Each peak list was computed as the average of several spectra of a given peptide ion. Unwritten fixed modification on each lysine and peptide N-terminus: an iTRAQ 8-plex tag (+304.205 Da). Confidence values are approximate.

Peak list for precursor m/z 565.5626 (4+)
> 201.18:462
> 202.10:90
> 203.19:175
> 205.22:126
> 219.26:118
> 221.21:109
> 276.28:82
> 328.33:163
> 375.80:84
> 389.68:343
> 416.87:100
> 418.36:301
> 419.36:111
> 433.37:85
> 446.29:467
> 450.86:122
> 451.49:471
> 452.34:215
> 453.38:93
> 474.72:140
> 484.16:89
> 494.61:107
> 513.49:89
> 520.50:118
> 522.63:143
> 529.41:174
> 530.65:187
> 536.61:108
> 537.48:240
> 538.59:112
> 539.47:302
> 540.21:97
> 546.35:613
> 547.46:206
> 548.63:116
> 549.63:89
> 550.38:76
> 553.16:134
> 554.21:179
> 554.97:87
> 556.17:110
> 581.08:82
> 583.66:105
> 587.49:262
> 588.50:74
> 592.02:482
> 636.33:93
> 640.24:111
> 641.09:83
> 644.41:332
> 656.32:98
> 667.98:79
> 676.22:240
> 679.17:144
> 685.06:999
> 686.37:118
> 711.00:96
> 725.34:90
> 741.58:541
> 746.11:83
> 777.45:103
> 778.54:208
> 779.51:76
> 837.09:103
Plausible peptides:
1) IFNVLGEPVDNLGPVDTR - 0.99
Chemical formula: C94[13C]7H163N26[15N]O31
Calculated mass: 2258.2214 Da
Bonds covered: 8 of 17
Species: Arabidopsis thaliana
Residues whose order the peaks leave open: F2-V4, P8-L12, P14-D16, T17-R18
Peak annotations:
> 201.18:462 <?>
> 202.10:90 <?>
> 203.19:175 <?>
> 205.22:126 <?>
> 219.26:118 <?>
> 221.21:109 <?>
> 276.28:82 <y2>
> 328.33:163 <?>
> 375.80:84 <?>
> 389.68:343 <?>
> 416.87:100 <?>
> 418.36:301 <b1>
> 419.36:111 <b1 13C>
> 433.37:85 <?>
> 446.29:467 <?>
> 450.86:122 <?>
> 451.49:471 <?>
> 452.34:215 <?>
> 453.38:93 <?>
> 474.72:140 <?>
> 484.16:89 <?>
> 494.61:107 <?>
> 513.49:89 <?>
> 520.50:118 <?>
> 522.63:143 <?>
> 529.41:174 <?>
> 530.65:187 <?>
> 536.61:108 <?>
> 537.48:240 <?>
> 538.59:112 <?>
> 539.47:302 <?>
> 540.21:97 <?>
> 546.35:613 <?>
> 547.46:206 <?>
> 548.63:116 <?>
> 549.63:89 <?>
> 550.38:76 <?>
> 553.16:134 <?>
> 554.21:179 <?>
> 554.97:87 <?>
> 556.17:110 <?>
> 581.08:82 <?>
> 583.66:105 <?>
> 587.49:262 <y5>
> 588.50:74 <y5 13C>
> 592.02:482 <y11^2>
> 636.33:93 <?>
> 640.24:111 <?>
> 641.09:83 <?>
> 644.41:332 <y6>
> 656.32:98 <y12^2>
> 667.98:79 <?>
> 676.22:240 <?>
> 679.17:144 <?>
> 685.06:999 <y13^2>
> 686.37:118 <?>
> 711.00:96 <?>
> 725.34:90 <?>
> 741.58:541 <y14^2>
> 746.11:83 <?>
> 777.45:103 <?>
> 778.54:208 <b4>
> 779.51:76 <b4 13C>
> 837.09:103 <b13^2>

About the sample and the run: The biological source of the sample is Arabidopsis thaliana. Fragmentation | CID. Low-resolution MS/MS; allow 0.5 m/z on fragment masses.